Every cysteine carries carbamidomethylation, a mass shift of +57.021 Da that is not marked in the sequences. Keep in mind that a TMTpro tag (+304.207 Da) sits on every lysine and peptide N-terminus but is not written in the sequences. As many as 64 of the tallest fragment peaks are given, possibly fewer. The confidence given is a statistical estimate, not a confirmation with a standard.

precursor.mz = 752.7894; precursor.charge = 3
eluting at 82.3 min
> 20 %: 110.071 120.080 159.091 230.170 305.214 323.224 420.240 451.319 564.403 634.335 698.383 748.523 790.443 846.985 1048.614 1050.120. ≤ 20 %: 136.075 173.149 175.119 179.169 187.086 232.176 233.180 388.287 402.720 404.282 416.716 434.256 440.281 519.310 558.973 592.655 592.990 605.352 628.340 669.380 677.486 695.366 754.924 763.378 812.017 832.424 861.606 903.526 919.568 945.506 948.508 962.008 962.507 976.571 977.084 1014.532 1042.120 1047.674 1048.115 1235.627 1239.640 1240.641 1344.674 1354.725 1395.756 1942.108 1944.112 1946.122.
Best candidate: DVDE(me)KADIALIK
ID confidence: 80%
Close rivals: DVDEKAD(me)IALIK 5%
Source protein: Serine protease HTRA1 (HTRA1, Q92743)
Residues: 244-255
Species: Homo sapiens
Measured neutral mass: 2255.346 Da
Ions assigned (best match):
- 305.214: cleaved tag
- 420.240: b1
- 451.319: y1
- 519.310: b2
- 564.403: y2
- 605.352: b5++
- 634.335: b3
- 677.486: y3
- 698.383: b7++
- 748.523: y4
- 754.924: b8++
- 790.443: b9++
- 812.017: y9++
- 846.985: b10++
- 861.606: y5
- 903.526: b11++
- 1047.674: y7
- 1395.756: b7

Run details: Sample origin: Homo sapiens. The proteins underwent trypsin digestion. MS/MS on Orbitrap Exploris 480, fragmentation by HCD.